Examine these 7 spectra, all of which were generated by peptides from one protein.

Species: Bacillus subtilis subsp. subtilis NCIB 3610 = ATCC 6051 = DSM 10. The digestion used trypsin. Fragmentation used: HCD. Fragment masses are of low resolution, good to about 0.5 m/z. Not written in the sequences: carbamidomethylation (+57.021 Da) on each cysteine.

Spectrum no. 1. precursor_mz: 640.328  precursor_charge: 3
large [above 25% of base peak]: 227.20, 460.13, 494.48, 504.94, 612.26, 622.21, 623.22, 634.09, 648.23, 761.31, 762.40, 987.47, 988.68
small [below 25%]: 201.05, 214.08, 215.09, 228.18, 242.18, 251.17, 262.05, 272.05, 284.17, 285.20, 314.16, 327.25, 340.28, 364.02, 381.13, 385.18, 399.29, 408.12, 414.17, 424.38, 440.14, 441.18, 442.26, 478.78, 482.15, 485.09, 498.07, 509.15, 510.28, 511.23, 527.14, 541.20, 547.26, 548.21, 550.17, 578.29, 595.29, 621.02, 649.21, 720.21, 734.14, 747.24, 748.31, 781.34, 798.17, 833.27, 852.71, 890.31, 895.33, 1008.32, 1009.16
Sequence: ALVDYEAAVPEITSPTDK
Reliability: 0.99
Could also be: none
Interpreted peaks: y2 (262.05) | b3 (284.17) | b4-H2O or y7²⁺ (381.13) | y4 (460.13) | y9²⁺ (494.48) | y5 (547.26) | y6 (648.23) | y7 (761.31) | b8 (833.27) | y8 (890.31) | y9 (987.47)

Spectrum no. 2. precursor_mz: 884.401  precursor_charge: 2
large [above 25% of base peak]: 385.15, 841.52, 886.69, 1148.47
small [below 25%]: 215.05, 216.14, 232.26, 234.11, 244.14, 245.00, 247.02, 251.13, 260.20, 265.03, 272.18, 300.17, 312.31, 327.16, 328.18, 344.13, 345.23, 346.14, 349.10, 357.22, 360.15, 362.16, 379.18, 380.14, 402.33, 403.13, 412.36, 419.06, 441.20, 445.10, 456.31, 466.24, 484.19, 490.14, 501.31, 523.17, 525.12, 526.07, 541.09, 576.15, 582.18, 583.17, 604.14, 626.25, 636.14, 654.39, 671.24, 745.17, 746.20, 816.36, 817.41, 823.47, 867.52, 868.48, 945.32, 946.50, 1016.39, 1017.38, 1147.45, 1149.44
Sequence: AGDYTLMAEAYGYQSK
Reliability: 0.98
Could also be: none
Interpreted peaks: y2 (234.11) | b3 (244.14) | y3-H2O (344.13) | y3-NH3 (345.23) | y3 (362.16) | a4 (379.18) | b5-H2O (490.14) | y4 (525.12) | y5 (582.18) | y6 (745.17) | y7 (816.36) | y7 M+1 (817.41) | b8 (823.47) | y8 (945.32) | y8 M+1 (946.50) | y9 (1016.39) | y10 (1147.45)

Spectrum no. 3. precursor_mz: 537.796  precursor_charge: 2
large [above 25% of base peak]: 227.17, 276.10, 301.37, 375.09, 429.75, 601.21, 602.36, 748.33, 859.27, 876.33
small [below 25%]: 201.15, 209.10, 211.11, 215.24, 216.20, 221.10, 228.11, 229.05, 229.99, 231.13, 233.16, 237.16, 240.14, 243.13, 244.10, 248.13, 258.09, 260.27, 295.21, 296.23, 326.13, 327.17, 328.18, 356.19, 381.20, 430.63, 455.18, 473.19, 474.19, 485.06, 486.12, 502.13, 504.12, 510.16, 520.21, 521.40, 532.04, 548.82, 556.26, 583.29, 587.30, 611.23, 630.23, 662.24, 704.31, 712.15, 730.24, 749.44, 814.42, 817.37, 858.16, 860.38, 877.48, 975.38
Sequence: VVQFPEVEK
Reliability: 0.99
Could also be: none
Interpreted peaks: y2-H2O (258.09) | y2 (276.10) | y5²⁺ (301.37) | b3 (327.17) | y3 (375.09) | y7-H2O²⁺ (429.75) | b4 (474.19) | y4 (504.12) | y5 (601.21) | y5 M+1 (602.36) | y6-H2O (730.24) | y6 (748.33) | y6 M+1 (749.44) | y7 (876.33) | y7 M+1 (877.48) | y8 (975.38)

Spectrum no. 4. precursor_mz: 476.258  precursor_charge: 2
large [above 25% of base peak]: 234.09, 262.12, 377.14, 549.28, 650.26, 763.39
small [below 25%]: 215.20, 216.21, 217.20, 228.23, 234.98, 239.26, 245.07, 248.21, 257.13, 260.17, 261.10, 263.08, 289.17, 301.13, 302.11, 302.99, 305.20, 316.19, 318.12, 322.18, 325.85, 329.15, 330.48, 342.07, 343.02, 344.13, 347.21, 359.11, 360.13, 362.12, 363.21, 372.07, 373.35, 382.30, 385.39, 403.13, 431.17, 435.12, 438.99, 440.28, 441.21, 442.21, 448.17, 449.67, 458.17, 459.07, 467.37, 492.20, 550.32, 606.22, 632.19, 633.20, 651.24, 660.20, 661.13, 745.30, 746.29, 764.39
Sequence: GMLTGGLFR
Reliability: 0.99
Could also be: none
Interpreted peaks: b3 (302.11) | y2 (322.18) | y7-H2O²⁺ (373.35) | b4 (403.13) | y3 (435.12) | b5-H2O (442.21) | prec-H2O²⁺ (467.37) | y4 (492.20) | y5 (549.28) | y5 M+1 (550.32) | y6 (650.26) | y6 M+1 (651.24) | y7-H2O (745.30) | y7 (763.39) | y7 M+1 (764.39)

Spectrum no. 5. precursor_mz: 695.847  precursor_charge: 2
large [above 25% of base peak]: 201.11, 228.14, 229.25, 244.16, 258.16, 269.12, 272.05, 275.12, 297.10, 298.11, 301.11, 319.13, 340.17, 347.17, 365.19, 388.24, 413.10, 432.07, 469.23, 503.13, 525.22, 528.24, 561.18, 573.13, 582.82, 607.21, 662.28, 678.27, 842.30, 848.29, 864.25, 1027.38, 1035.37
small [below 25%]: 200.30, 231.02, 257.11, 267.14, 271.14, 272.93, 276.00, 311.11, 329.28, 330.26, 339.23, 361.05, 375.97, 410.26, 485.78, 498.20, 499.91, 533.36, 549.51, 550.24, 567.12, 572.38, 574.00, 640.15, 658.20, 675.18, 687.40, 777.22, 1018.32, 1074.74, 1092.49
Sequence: LDQGEWTEITAK
Reliability: 0.99
Could also be: none
Interpreted peaks: a2 (201.11) | y3 (319.13) | y4 (432.07) | b5-H2O (525.22) | y5 (561.18) | y6 (662.28) | y7 (848.29)

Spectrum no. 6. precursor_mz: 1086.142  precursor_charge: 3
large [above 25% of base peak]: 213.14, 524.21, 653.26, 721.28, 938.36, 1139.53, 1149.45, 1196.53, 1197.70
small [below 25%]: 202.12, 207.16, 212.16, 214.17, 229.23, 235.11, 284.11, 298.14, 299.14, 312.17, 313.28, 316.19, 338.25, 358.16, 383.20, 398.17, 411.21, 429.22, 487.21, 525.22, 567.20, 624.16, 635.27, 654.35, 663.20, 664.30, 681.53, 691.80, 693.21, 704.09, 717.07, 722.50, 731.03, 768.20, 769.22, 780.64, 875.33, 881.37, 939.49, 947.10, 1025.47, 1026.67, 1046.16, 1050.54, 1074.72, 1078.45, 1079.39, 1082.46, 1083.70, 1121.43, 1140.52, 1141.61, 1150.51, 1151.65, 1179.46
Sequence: DAEGNPHPEMAPDVVNNSWGGGSGLDEWYR
Reliability: 0.99
Could also be: none
Interpreted peaks: b3-H2O (298.14) | b3 (316.19) | y2 (338.25) | b5 (487.21) | y3 (524.21) | y3 M+1 (525.22) | b6-NH3 (567.20) | y4-H2O (635.27) | y4 (653.26) | y4 M+1 (654.35) | b13²⁺ (681.53) | y12²⁺ (691.80) | b7 (721.28) | b14²⁺ (731.03) | y5 (768.20) | y5 M+1 (769.22) | b15²⁺ (780.64) | y6 (881.37) | y7 (938.36) | y7 M+1 (939.49) | y8 (1025.47) | b10 (1078.45) | b10 M+1 (1079.39) | y9 (1082.46) | y10 (1139.53) | y10 M+1 (1140.52) | b11 (1149.45) | b11 M+1 (1150.51) | y11 (1196.53) | y11 M+1 (1197.70)

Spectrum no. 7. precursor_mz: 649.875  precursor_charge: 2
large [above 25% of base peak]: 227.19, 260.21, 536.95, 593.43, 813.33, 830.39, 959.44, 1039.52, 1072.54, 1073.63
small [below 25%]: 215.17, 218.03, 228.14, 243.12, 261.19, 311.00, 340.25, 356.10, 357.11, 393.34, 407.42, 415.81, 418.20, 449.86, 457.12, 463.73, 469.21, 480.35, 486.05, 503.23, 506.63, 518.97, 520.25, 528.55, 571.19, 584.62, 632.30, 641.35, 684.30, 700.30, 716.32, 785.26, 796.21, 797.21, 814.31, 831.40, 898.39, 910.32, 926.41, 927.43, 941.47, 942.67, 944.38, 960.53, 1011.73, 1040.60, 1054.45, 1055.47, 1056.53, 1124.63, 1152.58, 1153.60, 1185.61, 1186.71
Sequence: ILLENGRNEIK
Reliability: 0.99
Could also be: none
Interpreted peaks: b2 (227.19) | y2-NH3 (243.12) | y2 (260.21) | b3 (340.25) | y7²⁺ (415.81) | b4 (469.21) | y8²⁺ (480.35) | y4 (503.23) | b9²⁺ (520.25) | y9²⁺ (536.95) | y10²⁺ (593.43) | y6 (716.32) | y7 (830.39) | y7 M+1 (831.40) | y8-H2O (941.47) | y8 (959.44) | y8 M+1 (960.53) | b9 (1039.52) | b9 M+1 (1040.60) | y9-H2O (1054.45) | y9-NH3 (1055.47) | y9-NH3 M+1 (1056.53) | y9 (1072.54) | y9 M+1 (1073.63) | a10 (1124.63) | b10 (1152.58) | b10 M+1 (1153.60) | y10 (1185.61) | y10 M+1 (1186.71)

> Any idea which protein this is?
Bacillopeptidase F (bpr, P16397).

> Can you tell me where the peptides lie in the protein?
VVQFPEVEK (160-168), DAEGNPHPEMAPDVVNNSWGGGSGLDEWYR (329-358), LDQGEWTEITAK (573-584), AGDYTLMAEAYGYQSK (870-885), GMLTGGLFR (1028-1036), ALVDYEAAVPEITSPTDK (1148-1165), ILLENGRNEIK (1294-1304).

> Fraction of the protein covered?
7%, that is 105 of 1433 residues.